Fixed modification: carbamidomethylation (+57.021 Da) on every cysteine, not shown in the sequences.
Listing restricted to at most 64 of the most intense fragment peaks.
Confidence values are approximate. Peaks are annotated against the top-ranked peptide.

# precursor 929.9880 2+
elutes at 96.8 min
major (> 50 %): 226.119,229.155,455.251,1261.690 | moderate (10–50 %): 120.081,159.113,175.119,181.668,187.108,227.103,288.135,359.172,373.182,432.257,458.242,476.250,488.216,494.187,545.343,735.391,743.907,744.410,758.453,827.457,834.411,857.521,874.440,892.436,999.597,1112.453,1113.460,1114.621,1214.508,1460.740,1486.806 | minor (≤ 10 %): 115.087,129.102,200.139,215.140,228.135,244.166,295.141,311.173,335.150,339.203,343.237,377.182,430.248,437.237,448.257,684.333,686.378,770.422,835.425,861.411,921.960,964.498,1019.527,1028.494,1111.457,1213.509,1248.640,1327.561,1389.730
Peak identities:
- 175.119: y1 +R
- 432.257: y4 +GTV
- 545.343: y5 +I
- 758.453: y7 +NV
- 857.521: y8 +V
- 999.597: y10 +AA
- 1114.621: y11 +D
- 1261.690: y12 +F
- 1486.806: y14 +PQ
- 743.907: y14²⁺
- 187.108: b2 +SV
- 686.378: y13-H2O²⁺
- 735.391: y14-NH3²⁺
- 159.113: a2
- 488.216: internal DPQF
- 120.081: immonium F
- 744.410: y14²⁺ iso1
First choice: SVADPQFDAAVNVIGTVR [99%]
Theoretical neutral mass: 1857.9585 Da | Explained intensity: 38% | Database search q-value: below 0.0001 | From protein: UDP-glucose 4-epimerase (galE1, P9WN67) | Protein positions: 86-103 | Taxon: Mycobacterium tuberculosis | Stretches of unproven order: S1-V2, A3-D4, P5-Q6, N12-V13, G15-V17

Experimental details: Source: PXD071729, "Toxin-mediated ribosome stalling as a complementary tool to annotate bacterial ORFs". Material from Mycobacterium tuberculosis H37Rv was analysed. Enzyme used for proteolysis: trypsin. Recorded on Orbitrap Eclipse.